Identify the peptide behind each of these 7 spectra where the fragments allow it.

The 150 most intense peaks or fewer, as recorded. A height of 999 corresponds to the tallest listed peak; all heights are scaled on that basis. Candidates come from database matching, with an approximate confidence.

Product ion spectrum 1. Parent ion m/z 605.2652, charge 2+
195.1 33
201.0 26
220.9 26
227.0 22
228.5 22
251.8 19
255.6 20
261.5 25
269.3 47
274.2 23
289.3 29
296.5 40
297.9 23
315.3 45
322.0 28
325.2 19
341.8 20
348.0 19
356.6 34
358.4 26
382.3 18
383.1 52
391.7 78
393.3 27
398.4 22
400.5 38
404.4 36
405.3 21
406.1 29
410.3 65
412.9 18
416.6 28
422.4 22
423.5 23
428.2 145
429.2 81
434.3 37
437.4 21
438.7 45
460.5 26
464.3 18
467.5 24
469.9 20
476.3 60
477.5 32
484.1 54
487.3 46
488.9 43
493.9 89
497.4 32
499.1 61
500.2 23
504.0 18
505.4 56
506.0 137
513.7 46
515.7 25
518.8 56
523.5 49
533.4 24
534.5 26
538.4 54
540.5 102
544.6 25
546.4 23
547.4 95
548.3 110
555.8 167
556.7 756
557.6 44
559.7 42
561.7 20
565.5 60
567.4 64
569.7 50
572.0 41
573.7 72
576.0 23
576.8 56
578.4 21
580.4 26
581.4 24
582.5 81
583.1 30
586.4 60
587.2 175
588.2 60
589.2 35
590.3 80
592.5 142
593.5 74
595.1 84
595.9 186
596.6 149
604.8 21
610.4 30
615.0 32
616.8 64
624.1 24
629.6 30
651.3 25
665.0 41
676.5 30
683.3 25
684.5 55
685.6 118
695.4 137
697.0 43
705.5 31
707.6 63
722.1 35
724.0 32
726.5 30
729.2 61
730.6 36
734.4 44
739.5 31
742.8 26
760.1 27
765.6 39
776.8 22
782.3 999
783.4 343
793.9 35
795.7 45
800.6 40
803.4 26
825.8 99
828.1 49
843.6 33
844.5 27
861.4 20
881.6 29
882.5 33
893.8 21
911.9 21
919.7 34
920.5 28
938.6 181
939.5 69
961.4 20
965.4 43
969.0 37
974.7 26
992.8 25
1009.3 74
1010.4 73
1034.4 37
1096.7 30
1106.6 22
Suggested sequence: ISAGVSSM[Oxidation]S[Phospho]FK (confidence 45%) or ISAGVSS[Phospho]M[Oxidation]SFK (confidence 35%) or ISAGVS[Phospho]SM[Oxidation]SFK (confidence 15%)
The site of the modification is ambiguous.
Identified fragments (first sequence): [(695.4, "y5"), (782.3, "y6"), (938.6, "y8"), (428.2, "b5"), (590.3, "y4-18"), (410.3, "b5-18"), (965.4, "b10-98"), (556.7, "precursor-98^2"), (596.6, "precursor-18^2"), (939.5, "y8 iso1")]

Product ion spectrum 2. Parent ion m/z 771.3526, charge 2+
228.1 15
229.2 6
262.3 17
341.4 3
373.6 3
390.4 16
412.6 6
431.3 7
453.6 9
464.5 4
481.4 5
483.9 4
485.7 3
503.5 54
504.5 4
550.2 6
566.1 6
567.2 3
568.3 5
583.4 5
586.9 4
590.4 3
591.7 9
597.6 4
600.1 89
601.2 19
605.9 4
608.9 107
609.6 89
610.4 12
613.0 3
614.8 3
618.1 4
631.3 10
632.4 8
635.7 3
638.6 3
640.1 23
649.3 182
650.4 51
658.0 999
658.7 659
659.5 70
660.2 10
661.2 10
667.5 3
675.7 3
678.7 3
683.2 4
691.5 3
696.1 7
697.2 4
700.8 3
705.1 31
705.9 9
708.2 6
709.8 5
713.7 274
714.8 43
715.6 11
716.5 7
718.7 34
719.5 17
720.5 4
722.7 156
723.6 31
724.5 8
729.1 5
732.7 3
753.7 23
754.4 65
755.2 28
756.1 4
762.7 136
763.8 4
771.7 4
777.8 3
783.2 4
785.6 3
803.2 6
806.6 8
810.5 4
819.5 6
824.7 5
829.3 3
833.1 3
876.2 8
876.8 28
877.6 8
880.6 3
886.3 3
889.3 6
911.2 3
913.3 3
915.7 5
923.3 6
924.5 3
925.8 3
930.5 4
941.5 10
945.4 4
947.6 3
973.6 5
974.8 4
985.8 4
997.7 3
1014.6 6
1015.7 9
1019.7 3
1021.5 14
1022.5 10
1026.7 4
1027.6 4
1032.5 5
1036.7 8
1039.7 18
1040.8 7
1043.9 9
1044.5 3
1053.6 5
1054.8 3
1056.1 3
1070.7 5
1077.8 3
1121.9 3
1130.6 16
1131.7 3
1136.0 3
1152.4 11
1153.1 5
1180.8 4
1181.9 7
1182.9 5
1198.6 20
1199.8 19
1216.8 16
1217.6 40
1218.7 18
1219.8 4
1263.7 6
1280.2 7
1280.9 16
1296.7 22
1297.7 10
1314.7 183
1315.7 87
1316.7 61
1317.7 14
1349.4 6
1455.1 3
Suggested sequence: VQPSS[Phospho]SGTSQLQSR (confidence 50%) or VQPSSS[Phospho]GTSQLQSR (confidence 35%) or VQPS[Phospho]SSGTSQLQSR (confidence 10%)
The site of the modification is ambiguous.
Identified fragments (first sequence): [(503.5, "y4"), (718.7, "y6"), (876.8, "y8"), (1217.6, "y11"), (609.6, "y11^2"), (1314.7, "y12"), (658.0, "y12^2"), (1296.7, "y12-18"), (608.9, "y12-98^2"), (722.7, "precursor-98^2"), (762.7, "precursor-18^2"), (504.5, "y4 iso1"), (719.5, "y6 iso1"), (877.6, "y8 iso1"), (1218.7, "y11 iso1"), (1297.7, "y12-18 iso1"), (1315.7, "y12 iso1")]

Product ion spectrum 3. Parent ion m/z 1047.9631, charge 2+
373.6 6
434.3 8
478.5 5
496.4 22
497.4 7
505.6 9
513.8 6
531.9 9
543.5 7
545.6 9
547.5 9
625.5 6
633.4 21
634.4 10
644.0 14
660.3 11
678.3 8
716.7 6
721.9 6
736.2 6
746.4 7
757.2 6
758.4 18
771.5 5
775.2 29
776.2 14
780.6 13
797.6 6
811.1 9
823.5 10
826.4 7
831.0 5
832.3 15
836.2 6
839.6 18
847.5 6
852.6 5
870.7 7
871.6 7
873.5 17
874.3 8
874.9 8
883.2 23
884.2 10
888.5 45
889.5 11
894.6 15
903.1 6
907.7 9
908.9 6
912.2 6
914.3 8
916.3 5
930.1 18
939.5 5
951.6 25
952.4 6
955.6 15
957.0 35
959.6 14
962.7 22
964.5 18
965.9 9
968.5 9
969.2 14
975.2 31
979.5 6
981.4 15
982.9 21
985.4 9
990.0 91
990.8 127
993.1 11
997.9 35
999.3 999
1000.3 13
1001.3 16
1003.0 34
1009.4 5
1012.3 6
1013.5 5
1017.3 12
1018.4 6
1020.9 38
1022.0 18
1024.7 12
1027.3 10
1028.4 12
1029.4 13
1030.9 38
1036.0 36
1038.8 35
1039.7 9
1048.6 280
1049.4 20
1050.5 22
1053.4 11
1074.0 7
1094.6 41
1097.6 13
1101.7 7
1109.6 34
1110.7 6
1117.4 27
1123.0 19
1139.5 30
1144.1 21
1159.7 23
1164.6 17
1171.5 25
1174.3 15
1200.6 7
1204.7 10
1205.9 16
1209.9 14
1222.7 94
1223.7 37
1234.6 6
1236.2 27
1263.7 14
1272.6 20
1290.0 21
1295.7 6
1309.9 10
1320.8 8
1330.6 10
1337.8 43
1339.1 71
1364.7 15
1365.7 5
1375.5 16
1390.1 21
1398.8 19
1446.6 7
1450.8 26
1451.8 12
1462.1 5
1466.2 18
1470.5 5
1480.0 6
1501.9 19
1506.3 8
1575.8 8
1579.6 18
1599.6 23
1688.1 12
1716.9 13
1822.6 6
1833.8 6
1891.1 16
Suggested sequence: S[Phospho]YSNLLDLASGNFHSFSR (confidence 95%)
Identified fragments: [(496.4, "y4"), (633.4, "y5"), (951.6, "y8"), (1038.8, "y9"), (1109.6, "y10"), (1222.7, "y11"), (1337.8, "y12"), (1450.8, "y13"), (883.2, "y16^2"), (434.3, "b4-98"), (888.5, "b8-98"), (999.3, "precursor-98^2"), (497.4, "y4 iso1"), (634.4, "y5 iso1"), (889.5, "b8-98 iso1"), (1039.7, "y9 iso1"), (1110.7, "y10 iso1"), (1223.7, "y11 iso1"), (1451.8, "y13 iso1")]

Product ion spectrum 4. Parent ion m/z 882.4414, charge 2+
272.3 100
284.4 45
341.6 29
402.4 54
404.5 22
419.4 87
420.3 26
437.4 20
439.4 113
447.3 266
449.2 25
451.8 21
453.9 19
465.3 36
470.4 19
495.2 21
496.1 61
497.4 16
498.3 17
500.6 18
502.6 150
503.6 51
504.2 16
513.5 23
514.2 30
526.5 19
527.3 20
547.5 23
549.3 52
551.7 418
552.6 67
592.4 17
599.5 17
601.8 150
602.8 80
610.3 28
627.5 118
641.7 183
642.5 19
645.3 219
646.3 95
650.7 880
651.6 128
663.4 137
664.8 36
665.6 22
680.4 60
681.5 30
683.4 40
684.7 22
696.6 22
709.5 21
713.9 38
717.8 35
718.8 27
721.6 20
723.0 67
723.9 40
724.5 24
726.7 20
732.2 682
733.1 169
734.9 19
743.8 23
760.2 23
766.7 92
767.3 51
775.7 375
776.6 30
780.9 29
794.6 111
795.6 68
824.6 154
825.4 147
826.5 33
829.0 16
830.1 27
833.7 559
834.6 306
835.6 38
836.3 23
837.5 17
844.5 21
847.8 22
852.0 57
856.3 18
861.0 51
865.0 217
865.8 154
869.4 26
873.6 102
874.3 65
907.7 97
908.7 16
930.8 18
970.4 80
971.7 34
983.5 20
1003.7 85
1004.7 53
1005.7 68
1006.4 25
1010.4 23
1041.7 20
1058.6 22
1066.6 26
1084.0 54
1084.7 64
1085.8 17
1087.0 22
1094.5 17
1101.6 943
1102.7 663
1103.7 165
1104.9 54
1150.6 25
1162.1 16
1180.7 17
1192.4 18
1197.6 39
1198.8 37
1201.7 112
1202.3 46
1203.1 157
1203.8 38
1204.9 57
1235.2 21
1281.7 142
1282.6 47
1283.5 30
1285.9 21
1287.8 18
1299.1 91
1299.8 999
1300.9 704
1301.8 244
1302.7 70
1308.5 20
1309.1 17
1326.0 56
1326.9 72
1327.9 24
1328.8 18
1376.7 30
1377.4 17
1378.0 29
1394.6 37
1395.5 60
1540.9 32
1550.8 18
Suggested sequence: TLSYPTPPLNLQS[Phospho]PR (confidence 99%)
Identified fragments: [(272.3, "y2"), (439.4, "y3"), (680.4, "y5"), (794.6, "y6"), (907.7, "y7"), (1101.6, "y9"), (551.7, "y9^2"), (1299.8, "y11"), (650.7, "y11^2"), (732.2, "y12^2"), (775.7, "y13^2"), (465.3, "b4"), (663.4, "b6"), (970.4, "b9"), (1197.6, "b11"), (549.3, "y4-18"), (696.6, "y6-98"), (1003.7, "y9-98"), (1201.7, "y11-98"), (1281.7, "y11-18"), (766.7, "y13-18^2"), (447.3, "b4-18"), (645.3, "b6-18"), (1066.6, "b10-18"), (1394.6, "b13-98"), (502.6, "y9-98^2 or y8^2"), (601.8, "y10^2 or y11-98^2"), (833.7, "precursor-98^2"), (873.6, "precursor-18^2"), (646.3, "b6-18 iso1"), (681.5, "y5 iso1"), (795.6, "y6 iso1"), (908.7, "y7 iso1"), (1102.7, "y9 iso1"), (1282.6, "y11-18 iso1"), (1300.9, "y11 iso1")]

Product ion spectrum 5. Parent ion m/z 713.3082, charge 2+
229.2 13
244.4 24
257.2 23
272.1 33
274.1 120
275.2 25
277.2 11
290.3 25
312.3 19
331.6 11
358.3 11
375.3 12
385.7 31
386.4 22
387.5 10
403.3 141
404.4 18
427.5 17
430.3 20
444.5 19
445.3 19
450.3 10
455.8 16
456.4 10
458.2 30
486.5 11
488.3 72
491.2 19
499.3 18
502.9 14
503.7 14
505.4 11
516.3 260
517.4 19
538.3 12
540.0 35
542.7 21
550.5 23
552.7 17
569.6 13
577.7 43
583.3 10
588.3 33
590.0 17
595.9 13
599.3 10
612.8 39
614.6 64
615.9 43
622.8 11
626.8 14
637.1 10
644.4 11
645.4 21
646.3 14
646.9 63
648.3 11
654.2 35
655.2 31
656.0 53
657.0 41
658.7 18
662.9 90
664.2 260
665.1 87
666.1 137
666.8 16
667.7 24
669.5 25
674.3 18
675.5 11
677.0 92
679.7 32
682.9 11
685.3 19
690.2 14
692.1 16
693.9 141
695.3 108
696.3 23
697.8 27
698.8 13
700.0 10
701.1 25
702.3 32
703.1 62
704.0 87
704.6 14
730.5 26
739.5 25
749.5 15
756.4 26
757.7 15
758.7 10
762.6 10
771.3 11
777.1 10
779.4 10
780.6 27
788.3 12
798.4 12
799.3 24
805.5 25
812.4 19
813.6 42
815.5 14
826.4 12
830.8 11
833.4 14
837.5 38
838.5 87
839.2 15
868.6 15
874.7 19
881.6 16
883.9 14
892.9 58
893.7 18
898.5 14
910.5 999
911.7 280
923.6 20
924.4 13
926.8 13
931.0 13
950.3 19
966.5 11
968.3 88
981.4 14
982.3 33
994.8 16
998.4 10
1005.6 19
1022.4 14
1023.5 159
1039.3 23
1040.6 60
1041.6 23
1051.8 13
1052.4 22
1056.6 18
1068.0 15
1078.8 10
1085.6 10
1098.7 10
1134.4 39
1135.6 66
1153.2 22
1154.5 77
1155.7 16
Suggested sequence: LC[Carbamidomethyl]ELPGSGSNS[Phospho]PK (confidence 45%) or LC[Carbamidomethyl]ELPGSGS[Phospho]NSPK (confidence 30%) or LC[Carbamidomethyl]ELPGS[Phospho]GSNSPK (confidence 20%)
The site of the modification is ambiguous.
Identified fragments (first sequence): [(756.4, "y7"), (910.5, "y9"), (1023.5, "y10"), (274.1, "b2"), (403.3, "b3"), (516.3, "b4"), (1135.6, "y11-17"), (488.3, "a4"), (664.2, "precursor-98^2"), (404.4, "b3 iso1"), (517.4, "b4 iso1"), (911.7, "y9 iso1")]

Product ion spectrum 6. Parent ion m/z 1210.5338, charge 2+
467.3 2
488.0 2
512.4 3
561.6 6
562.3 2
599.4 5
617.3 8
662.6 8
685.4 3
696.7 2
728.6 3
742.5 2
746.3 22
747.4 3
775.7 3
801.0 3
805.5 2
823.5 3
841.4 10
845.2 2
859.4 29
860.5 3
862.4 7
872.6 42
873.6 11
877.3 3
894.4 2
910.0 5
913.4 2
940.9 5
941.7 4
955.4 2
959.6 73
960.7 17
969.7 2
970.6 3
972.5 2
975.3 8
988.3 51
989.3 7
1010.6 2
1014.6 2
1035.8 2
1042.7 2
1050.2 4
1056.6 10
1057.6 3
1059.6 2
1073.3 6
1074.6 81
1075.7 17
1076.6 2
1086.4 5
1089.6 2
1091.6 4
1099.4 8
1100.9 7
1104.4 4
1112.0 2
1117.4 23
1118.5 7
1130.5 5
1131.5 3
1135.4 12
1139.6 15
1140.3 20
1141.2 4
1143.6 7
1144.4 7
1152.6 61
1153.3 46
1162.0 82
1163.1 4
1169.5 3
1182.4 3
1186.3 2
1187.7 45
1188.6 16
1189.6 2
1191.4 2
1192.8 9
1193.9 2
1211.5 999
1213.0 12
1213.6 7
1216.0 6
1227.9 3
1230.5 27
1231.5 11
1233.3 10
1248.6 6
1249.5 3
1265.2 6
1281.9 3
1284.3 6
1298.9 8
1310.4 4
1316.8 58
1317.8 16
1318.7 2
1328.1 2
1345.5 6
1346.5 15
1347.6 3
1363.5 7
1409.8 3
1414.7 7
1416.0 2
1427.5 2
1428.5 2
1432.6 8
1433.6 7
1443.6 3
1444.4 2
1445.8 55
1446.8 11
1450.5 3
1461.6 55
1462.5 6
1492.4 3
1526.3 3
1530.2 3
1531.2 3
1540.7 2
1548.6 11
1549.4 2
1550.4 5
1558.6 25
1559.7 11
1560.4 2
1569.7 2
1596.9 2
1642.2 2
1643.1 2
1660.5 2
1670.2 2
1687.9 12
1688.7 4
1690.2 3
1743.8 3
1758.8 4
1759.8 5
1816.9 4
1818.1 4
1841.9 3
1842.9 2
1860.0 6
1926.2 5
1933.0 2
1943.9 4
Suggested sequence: GYTS[Phospho]DEELEELDSPLTSIVDK (confidence 70%) or GYT[Phospho]SDEELEELDSPLTSIVDK (confidence 25%)
The site of the modification is ambiguous.
Identified fragments (first sequence): [(872.6, "y8"), (959.6, "y9"), (1074.6, "y10"), (1187.7, "y11"), (1316.8, "y12"), (1445.8, "y13"), (1687.9, "y15"), (1816.9, "y16"), (862.4, "b7"), (975.3, "b8"), (1104.4, "b9"), (1233.3, "b10"), (1346.5, "b11"), (1461.6, "b12"), (1548.6, "b13"), (1758.8, "b15"), (1056.6, "y10-18"), (877.3, "b8-98"), (1086.4, "b9-18"), (1135.4, "b10-98"), (1248.6, "b11-98"), (1363.5, "b12-98"), (1443.6, "b12-18"), (1162.0, "precursor-98^2"), (873.6, "y8 iso1"), (960.7, "y9 iso1"), (1057.6, "y10-18 iso1"), (1075.7, "y10 iso1"), (1188.6, "y11 iso1"), (1249.5, "b11-98 iso1"), (1317.8, "y12 iso1"), (1347.6, "b11 iso1"), (1446.8, "y13 iso1"), (1462.5, "b12 iso1"), (1549.4, "b13 iso1"), (1688.7, "y15 iso1"), (1759.8, "b15 iso1"), (1818.1, "y16 iso1")]

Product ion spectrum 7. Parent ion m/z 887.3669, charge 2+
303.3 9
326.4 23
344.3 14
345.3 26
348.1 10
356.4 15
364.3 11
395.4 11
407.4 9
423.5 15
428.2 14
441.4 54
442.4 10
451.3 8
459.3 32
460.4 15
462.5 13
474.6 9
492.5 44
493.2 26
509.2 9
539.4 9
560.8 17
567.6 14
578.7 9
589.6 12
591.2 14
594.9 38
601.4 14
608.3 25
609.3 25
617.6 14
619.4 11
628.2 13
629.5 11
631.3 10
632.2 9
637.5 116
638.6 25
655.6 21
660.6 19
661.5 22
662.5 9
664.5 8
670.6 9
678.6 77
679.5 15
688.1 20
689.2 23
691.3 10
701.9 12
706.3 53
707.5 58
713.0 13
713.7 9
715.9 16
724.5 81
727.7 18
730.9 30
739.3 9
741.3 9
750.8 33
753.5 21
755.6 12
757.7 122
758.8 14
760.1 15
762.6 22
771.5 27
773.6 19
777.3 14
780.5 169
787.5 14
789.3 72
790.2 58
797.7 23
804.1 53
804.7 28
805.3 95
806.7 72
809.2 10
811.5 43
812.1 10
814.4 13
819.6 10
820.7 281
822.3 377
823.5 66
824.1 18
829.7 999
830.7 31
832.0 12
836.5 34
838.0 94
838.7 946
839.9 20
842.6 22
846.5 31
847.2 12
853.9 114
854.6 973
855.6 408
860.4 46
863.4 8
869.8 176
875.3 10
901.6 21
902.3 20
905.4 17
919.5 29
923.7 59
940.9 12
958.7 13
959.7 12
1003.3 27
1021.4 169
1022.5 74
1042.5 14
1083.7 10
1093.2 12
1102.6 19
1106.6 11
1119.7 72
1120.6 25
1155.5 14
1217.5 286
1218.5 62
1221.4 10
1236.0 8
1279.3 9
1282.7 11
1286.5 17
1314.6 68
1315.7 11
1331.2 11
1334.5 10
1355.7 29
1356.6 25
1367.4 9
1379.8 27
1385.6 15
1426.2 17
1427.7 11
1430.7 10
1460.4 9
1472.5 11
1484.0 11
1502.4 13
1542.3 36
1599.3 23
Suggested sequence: TGGS[Phospho]SSPVS[Phospho]PPPAM[Oxidation]IGR (confidence 40%) or T[Phospho]GGSSSPVS[Phospho]PPPAM[Oxidation]IGR (confidence 20%) or TGGSSS[Phospho]PVS[Phospho]PPPAM[Oxidation]IGR (confidence 20%) or TGGSS[Phospho]SPVS[Phospho]PPPAM[Oxidation]IGR (confidence 15%)
The site of the modification is ambiguous.
Identified fragments (first sequence): [(345.3, "y3"), (757.7, "y7"), (854.6, "y8"), (1021.4, "y9"), (1217.5, "y11"), (609.3, "y11^2"), (753.5, "b8"), (836.5, "y8-18"), (1119.7, "y11-98"), (730.9, "y14-98^2"), (459.3, "b6-98"), (822.3, "b9-98"), (919.5, "b10-98"), (838.7, "precursor-98^2"), (758.8, "y7 iso1"), (823.5, "b9-98 iso1"), (855.6, "y8 iso1"), (1218.5, "y11 iso1")]

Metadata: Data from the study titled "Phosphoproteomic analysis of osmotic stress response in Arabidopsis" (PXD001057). Organism(s): Arabidopsis thaliana. The study identifies Arabidopsis proteins whose phosphorylation changes quickly after hyperosmotic stress (5 min of 0.3 M mannitol). Discovery runs used reciprocal 15N metabolic labeling, each run mixing a treated and a control sample. SCX fractions of the soluble fraction were TiO2-enriched and analysed on an LTQ Orbitrap; targeted SRM validation was done separately. Seedlings grown in liquid culture 10 d with 14N or 15N nitrogen; mixed 1:1 (treated/control); soluble proteins methanol/chloroform precipitated, trypsin digested, SCX fractionated, TiO2 phosphopeptide enrichment, LC-MS/MS on LTQ Orbitrap. Instrument: LTQ Orbitrap. Fragment m/z values are accurate only to about 0.5.